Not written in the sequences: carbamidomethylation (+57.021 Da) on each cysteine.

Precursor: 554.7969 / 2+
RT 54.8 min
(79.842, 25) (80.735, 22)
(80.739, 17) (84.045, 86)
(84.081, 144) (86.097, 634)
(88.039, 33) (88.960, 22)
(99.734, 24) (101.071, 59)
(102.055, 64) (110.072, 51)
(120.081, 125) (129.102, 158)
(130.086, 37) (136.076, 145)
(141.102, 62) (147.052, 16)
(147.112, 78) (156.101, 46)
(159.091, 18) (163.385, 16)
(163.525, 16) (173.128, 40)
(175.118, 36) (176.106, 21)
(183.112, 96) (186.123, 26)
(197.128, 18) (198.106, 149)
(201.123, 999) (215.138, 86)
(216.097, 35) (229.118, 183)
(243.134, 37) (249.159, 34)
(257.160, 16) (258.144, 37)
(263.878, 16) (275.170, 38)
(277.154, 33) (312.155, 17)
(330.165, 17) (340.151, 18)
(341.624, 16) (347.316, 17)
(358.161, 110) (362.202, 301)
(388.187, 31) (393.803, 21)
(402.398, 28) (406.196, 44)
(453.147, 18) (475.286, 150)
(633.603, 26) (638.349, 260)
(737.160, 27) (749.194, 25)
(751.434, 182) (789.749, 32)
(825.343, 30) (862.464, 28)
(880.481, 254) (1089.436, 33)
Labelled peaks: imm E-H2O = 84.05 | imm K-NH3 = 84.08 | imm L/I = 86.10 | a_1+ = 88.04 | imm Q = 101.07 | imm E = 102.06 | y_1-H2O+ = 129.10 | y_1-NH3+ = 130.09 | imm Y = 136.08 | y_1+ = 147.11 | a_2+ = 201.12 | internal IE-CO = 215.14 | internal SQ = 216.10 | b_2+ = 229.12 | internal IE = 243.13 | internal LY-CO = 249.16 | y_2-H2O+ = 257.16 | y_2-NH3+ = 258.14 | y_2+ = 275.17 | internal LY = 277.15 | a_3+ = 330.17 | b_3-H2O+ = 340.15 | b_3+ = 358.16 | y_3+ = 362.20 | internal ELY-H2O = 388.19 | internal ELY = 406.20 | y_4+ = 475.29 | y_5+ = 638.35 | y_6+ = 751.43 | y_7-H2O+ = 862.46 | y_7+ = 880.48
Putative IDs:
- DIELYLSQK - 99%
Modifications: none
Theoretical neutral mass: 1107.5812 Da
Error: -1.8 ppm
Share of listed intensity explained: 79%
Bond coverage: 7 of 8
From protein: Malic enzyme (A0A3Q0KLC0)
Residues: 570-578
Taxon: Schistosoma mansoni
Measured neutral mass: 1107.579 Da

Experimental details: Organism: Schistosoma mansoni. The sample: material: esophageal fragment of adult worm; time: adult, 45 days after mouse infection. Digestion was done with trypsin. The instrument was Q Exactive HF.